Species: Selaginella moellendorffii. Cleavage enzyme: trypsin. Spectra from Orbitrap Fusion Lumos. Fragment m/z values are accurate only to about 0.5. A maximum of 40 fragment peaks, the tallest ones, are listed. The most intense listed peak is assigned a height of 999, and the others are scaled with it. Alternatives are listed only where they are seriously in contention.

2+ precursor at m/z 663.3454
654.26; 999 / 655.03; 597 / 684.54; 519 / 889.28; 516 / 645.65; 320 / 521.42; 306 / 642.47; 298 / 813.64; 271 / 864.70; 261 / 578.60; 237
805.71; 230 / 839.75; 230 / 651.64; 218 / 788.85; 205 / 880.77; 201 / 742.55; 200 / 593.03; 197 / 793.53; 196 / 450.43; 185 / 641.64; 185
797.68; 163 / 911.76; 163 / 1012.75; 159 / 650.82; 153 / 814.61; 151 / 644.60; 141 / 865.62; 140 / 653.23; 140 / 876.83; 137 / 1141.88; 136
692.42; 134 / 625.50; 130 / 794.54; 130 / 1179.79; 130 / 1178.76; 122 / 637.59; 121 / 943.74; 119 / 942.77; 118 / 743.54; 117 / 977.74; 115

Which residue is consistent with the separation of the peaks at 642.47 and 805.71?
The distance between the peaks is 163.24, which fits the residue mass of tyrosine (Y), 163.06.

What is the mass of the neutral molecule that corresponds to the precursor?
1324.676 Da = 2 × (m/z − 1.00728).

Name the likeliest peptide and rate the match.
AIETNLYAQFR
Match probability: 0.99

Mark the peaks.
654.26  p-H2O++
684.54  y5
521.42  y4
642.47  b6
805.71  b7
450.43  y3
797.68  y6
911.76  y7
1012.75  y8
876.83  b8
1141.88  y9
625.50  b6-NH3

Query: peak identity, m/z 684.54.
What appears at m/z 684.54 is y5, namely the last 5 residues (YAQFR), charge 1+.

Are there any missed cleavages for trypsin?
None were missed.

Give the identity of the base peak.
m/z 654.26 represents p-H2O++, namely the whole peptide after loss of water.

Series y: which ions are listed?
y3, y4, y5, y6, y7, y8 and y9.